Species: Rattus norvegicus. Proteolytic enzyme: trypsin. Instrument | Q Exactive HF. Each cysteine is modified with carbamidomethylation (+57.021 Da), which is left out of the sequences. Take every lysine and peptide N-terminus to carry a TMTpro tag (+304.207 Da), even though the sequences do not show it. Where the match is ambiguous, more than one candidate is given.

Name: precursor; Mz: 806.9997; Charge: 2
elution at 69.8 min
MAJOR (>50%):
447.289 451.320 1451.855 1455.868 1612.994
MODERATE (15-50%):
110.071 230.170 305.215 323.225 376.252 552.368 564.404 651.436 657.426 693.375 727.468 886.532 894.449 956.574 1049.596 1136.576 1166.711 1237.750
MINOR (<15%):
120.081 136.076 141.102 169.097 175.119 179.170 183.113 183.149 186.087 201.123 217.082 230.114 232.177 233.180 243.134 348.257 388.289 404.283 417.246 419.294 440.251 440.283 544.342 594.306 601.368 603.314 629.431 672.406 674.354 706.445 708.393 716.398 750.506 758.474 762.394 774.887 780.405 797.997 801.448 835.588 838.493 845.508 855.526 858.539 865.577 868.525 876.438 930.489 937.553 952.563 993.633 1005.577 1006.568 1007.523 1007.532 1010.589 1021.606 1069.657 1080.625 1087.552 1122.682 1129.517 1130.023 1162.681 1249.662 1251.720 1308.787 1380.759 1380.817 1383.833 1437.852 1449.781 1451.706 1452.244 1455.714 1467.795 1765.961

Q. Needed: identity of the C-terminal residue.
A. Lysine, i.e. K.

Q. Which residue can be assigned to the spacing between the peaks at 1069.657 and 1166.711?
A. The spacing comes out at 97.054. That corresponds to proline (P), residue mass 97.053.

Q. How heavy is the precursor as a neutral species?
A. (m/z − 1.00728) × 2 = 1611.985 Da.

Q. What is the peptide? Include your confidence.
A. AAPITQYLK (almost certain)

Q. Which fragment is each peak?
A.
mz,ion
136.076,Imm-Y
305.215,cleaved tag
348.257,a1
376.252,b1
419.294,a2
440.251,PITQ internal
447.289,b2
451.320,y1
544.342,b3
564.404,y2
603.314,PITQY internal
629.431,a4
657.426,b4
716.398,PITQYL internal
727.468,y3
758.474,b5
797.997,prec-H2O 2+
838.493,y4-NH3
855.526,y4
858.539,a6
868.525,b6-H2O
886.532,b6
956.574,y5
1021.606,a7
1049.596,b7
1069.657,y6
1162.681,b8
1166.711,y7
1237.750,y8
1612.994,prec

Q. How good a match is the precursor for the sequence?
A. Calc. m/z 806.9995, error +0.2 ppm.

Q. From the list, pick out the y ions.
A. y1, y2, y3, y4, y5, y6, y7 and y8.

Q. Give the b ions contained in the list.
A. b1, b2, b3, b4, b5, b6, b7 and b8.